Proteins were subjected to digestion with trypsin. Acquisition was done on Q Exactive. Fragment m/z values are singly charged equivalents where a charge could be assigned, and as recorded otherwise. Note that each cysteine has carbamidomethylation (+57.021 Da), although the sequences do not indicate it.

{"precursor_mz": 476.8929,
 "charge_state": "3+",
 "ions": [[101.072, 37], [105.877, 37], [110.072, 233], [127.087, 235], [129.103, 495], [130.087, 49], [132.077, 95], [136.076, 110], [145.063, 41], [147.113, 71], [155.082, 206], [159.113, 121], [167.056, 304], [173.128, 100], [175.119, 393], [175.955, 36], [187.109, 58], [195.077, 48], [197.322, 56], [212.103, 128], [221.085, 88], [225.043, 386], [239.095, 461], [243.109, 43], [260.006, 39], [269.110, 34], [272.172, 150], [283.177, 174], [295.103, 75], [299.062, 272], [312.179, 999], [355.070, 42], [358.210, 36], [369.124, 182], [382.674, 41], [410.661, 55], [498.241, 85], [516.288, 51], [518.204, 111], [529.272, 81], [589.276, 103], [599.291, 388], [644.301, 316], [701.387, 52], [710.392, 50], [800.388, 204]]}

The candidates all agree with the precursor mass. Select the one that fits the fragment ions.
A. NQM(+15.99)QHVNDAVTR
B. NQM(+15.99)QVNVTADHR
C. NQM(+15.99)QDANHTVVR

Answer: B
A count of matched b and y ions gives 3 for A, 6 for B and 3 for C.

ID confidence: firm, 99%
Annotated peaks:
101.072 Imm-Q
110.072 Imm-H
175.119 y1
243.109 b2
312.179 y2
498.241 y4
518.204 b4
599.291 y5